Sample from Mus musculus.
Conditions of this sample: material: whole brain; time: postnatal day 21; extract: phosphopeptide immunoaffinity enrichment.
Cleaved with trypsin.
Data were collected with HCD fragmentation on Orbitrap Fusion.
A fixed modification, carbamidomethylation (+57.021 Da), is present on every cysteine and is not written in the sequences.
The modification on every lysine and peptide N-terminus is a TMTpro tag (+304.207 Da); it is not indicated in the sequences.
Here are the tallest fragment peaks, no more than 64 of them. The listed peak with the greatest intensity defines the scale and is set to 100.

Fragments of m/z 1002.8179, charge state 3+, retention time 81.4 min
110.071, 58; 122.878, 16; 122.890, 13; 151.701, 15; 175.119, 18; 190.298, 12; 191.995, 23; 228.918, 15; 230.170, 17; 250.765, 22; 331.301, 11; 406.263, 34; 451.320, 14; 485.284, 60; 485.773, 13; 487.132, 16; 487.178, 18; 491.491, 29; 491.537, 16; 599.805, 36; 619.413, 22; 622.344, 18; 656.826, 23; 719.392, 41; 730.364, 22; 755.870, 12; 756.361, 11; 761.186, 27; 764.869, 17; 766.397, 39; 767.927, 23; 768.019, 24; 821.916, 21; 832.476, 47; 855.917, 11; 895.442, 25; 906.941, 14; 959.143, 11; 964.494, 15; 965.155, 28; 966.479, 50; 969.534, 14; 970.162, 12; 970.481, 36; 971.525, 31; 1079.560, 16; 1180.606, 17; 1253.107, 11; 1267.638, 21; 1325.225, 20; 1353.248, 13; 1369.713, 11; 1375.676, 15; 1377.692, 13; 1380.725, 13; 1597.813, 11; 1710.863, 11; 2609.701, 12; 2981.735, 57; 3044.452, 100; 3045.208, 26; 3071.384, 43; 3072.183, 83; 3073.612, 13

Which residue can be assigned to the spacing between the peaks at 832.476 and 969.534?
With a residue mass of 137.059, histidine (H) matches the gap of 137.058.

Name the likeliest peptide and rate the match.
#1 TPSELHNDNFS[Phospho]LSTIAEGSHPNVR: confident

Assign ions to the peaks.
y1 +R = 175.119 | y4 +PNV = 485.284 | y5 +H = 622.344 | y7 +GS = 766.397 | y8 +E = 895.442 | y9 +A = 966.479 | y10 +I = 1079.560 | y11 +T = 1180.606 | y12 +S = 1267.638 | y13 +L = 1380.725 | b1 +T = 406.263 | b4 +PSE = 719.392 | b5 +L = 832.476 | b6 +H = 969.534 | b8^2 +ND = 599.805 | b9^2 +N = 656.826 | b10^2 +F = 730.364 | y16-H3PO4 = 1710.863 | b11-H3PO4^2 = 764.869 | precursor-H3PO4^3 = 970.162 | immonium H = 110.071

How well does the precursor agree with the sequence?
The calculated m/z comes out at 1002.8141, for an error of +3.8 ppm.

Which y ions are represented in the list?
y1, y4, y5, y7, y8, y9, y10, y11, y12 and y13.

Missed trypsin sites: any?
Zero.

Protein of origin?
Chondroitin sulfate proteoglycan 5 (Cspg5, Q71M36), residues 465 to 488.